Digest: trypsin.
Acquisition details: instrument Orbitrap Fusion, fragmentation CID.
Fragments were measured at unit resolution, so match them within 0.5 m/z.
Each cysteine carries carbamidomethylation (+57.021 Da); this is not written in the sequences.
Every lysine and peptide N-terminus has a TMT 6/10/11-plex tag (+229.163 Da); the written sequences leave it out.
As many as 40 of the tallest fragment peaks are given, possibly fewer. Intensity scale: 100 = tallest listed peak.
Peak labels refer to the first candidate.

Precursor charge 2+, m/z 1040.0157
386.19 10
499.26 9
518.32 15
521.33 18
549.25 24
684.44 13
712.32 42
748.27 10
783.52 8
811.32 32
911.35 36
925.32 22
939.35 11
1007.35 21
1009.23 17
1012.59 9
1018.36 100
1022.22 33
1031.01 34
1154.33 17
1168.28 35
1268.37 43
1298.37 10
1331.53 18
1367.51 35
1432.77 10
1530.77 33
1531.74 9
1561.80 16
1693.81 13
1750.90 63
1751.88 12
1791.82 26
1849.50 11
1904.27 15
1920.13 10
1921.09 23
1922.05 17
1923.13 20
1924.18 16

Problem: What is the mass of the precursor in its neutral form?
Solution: The neutral mass is 2078.017 Da, from (m/z − 1.00728) × 2.

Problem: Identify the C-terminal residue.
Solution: Arginine, i.e. R.

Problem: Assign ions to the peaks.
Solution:
y4 518.32
y6 +TE 748.27
y7 +Y 911.35
y9 +NE 1154.33
y10 +N 1268.37
y11 +V 1367.51
y12 +Y 1530.77
y13 +Y 1693.81
y14 +G 1750.90
b2 +VG 386.19
b3 +Y 549.25
b4 +Y 712.32
b5 +V 811.32
b6 +N 925.32
b8 +NE 1168.28
b9 +Y 1331.53
b10 +T 1432.77
b11 +E 1561.80
b13 +TE 1791.82
a3 521.33
a5 783.52
y11²⁺ or a4 684.44
prec-H2O²⁺ 1031.01
y12 M+1 1531.74
y14 M+1 1751.88

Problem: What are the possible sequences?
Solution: {"VGYYVNNEYTETELR": "99%"}

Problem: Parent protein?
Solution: Histone chaperone ASF1A (ASF1A, Q9Y294), residues 109 to 123.

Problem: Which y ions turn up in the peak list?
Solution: y4, y6, y7, y9, y10, y11, y12, y13 and y14.

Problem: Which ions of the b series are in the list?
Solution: b2, b3, b4, b5, b6, b8, b9, b10, b11 and b13.

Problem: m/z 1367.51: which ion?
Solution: The signal at m/z 1367.51 is annotated y11: the last 11 residues (VNNEYTETELR), charge 1+.